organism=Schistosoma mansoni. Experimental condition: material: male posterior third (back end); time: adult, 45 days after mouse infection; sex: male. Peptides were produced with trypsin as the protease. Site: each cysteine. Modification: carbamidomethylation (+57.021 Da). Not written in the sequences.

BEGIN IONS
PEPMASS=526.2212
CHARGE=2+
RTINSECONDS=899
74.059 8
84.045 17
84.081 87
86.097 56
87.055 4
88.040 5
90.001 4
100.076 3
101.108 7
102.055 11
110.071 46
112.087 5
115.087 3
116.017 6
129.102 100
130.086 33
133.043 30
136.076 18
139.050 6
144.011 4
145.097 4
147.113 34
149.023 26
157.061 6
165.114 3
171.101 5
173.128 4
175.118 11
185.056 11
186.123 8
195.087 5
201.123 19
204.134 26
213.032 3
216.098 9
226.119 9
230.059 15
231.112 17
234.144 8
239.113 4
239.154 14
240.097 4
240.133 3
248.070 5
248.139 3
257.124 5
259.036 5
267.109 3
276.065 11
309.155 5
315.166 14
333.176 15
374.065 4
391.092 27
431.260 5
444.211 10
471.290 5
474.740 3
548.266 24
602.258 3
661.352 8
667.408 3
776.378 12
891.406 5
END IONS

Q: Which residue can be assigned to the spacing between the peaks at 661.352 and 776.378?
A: The gap comes to 115.026. The residue that fits is aspartate (D), residue mass 115.027.

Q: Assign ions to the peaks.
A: [(147.113, "y1"), (204.134, "y2"), (333.176, "y3"), (548.266, "y5"), (661.352, "y6"), (776.378, "y7"), (891.406, "y8"), (276.065, "b2"), (391.092, "b3"), (129.102, "y1-H2O"), (130.086, "y1-NH3"), (186.123, "y2-H2O"), (315.166, "y3-H2O"), (444.211, "y4-NH3"), (133.043, "a1"), (248.070, "a2"), (84.045, "imm(E-H2O)"), (84.081, "imm(K-NH3)"), (86.097, "imm(L/I)"), (88.040, "imm(D)"), (101.108, "imm(K)"), (102.055, "imm(E)")]

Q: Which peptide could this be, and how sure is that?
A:
- CDDLSQEGK	99%